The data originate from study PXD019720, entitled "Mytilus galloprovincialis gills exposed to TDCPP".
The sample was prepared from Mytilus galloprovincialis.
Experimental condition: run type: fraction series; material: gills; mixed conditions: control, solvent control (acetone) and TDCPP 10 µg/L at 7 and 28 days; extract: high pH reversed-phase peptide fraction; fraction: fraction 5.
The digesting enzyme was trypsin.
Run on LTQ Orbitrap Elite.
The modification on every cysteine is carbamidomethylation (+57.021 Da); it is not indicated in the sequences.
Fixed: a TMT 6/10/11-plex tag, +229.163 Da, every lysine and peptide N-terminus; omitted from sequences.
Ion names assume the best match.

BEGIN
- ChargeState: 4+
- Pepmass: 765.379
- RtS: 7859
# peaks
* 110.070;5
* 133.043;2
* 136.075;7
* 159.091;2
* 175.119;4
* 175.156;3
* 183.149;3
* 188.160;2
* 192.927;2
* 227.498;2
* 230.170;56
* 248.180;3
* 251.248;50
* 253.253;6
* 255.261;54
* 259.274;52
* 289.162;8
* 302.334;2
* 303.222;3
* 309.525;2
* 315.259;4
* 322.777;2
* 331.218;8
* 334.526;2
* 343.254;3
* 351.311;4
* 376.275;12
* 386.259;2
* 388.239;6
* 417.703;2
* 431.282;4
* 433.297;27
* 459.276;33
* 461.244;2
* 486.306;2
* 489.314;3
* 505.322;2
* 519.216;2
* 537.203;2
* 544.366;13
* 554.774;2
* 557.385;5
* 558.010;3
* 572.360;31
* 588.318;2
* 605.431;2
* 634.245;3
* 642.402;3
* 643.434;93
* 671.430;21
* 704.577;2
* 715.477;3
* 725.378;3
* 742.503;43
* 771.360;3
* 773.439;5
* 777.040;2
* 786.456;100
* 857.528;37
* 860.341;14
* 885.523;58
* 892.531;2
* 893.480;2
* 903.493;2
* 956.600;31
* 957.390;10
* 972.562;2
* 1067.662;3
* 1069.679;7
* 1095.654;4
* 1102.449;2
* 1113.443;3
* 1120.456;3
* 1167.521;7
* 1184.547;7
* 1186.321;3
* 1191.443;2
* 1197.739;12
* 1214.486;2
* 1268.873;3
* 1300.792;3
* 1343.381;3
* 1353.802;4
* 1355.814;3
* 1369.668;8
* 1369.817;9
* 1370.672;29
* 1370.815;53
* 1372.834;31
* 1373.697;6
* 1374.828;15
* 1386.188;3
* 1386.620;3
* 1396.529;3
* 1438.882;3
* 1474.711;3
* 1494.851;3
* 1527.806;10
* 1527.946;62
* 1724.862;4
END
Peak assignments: 175.119: y1; 289.162: y2; 519.216: y4; 634.245: y5; 860.341: y7; 957.390: y8; 1167.521: y10; 343.254: b1; 557.385: b3; 903.493: b5; 315.259: a1; 110.070: immonium H; 133.043: immonium C(cam); 136.075: immonium Y; 159.091: immonium W; 230.170: tag ion
Best match: IITWCTYHKDDPLPPEDDDNR 90%
Modified residues: only the fixed ones
Theoretical neutral mass: 3057.4908 Da
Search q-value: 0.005
Observed mass: 3057.487 Da
Stretches of unproven order: I2-T3, W4-C5, T6-D11, P12-L13, P15-E16
Probably mixed in: TGAIVDVPIGK (2+), giving 376.275: y1; 388.239: b2; 433.297: y2; 459.276: b3; 572.360: b4; 643.434: y4; 671.430: b5; 742.503: y5; 786.456: b6; 857.528: y6; 885.523: b7; 956.600: y7; 1069.679: y8; 1095.654: b9; 1197.739: y10